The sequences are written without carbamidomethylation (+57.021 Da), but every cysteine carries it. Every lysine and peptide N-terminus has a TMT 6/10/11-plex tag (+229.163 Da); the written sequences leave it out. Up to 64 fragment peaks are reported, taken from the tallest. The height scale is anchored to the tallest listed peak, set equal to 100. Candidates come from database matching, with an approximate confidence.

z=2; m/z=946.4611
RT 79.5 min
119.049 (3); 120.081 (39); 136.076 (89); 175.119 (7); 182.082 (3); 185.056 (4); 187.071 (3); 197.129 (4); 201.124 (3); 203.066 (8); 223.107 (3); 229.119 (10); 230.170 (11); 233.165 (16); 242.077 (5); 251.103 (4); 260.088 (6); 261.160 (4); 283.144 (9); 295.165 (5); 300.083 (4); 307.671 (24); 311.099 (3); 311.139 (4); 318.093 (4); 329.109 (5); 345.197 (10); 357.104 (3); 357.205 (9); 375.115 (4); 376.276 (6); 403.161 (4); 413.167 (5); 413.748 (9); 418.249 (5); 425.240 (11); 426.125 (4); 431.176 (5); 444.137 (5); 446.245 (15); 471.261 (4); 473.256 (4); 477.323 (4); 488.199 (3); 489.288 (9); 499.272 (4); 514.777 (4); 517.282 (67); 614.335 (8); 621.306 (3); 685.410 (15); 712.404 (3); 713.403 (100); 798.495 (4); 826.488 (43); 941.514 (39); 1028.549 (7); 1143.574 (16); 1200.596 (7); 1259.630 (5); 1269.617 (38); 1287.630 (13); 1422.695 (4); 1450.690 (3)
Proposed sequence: DTAPVLDSDGSYFIY
Posterior probability: 99%
Elemental formula: C84[13C]4H127N16[15N]O29
Theoretical neutral mass: 1890.9090 Da
Mass error: -0.7 ppm
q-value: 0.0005
Order taken from the database: none
Ions assigned:
- 182.082: y1
- 295.165: y2
- 345.197: b1
- 446.245: b2
- 517.282: b3
- 614.335: b4
- 713.403: b5
- 826.488: b6
- 941.514: b7
- 1028.549: b8
- 1143.574: b9
- 1200.596: b10
- 1287.630: b11
- 1450.690: b12
- 499.272: b3-H2O
- 1269.617: b11-H2O
- 418.249: a2
- 489.288: a3
- 685.410: a5
- 798.495: a6
- 1259.630: a11
- 1422.695: a12
- 185.056: int DS-H2O
- 197.129: int PV
- 201.124: int LD-CO
- 203.066: int DS
- 223.107: int SY-CO
- 229.119: int LD
- 233.165: int FI-CO
- 242.077: int SDG-H2O
- 251.103: int SY
- 260.088: int SDG
- 261.160: int FI
- 283.144: int YF-CO
- 300.083: int DSD-H2O
- 311.139: int YF
- 318.093: int DSD
- 375.115: int DSDG
- 425.240: int PVLD
- 431.176: int LDSD
- 120.081: Imm-F
- 136.076: Imm-Y
- 230.170: whole tag

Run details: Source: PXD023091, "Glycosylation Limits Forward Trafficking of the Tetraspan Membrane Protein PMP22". The sample originates from Homo sapiens. Recorded for this sample: strain: HEK293; material: cell lysate; treatment: anti-myc co-immunoprecipitation (PMP22 bait); extract: anti-myc immunoprecipitate; method: TMT 6-plex, MudPIT LC-MS/MS. The protein sample was treated with trypsin for digestion. Fragmentation mode: HCD.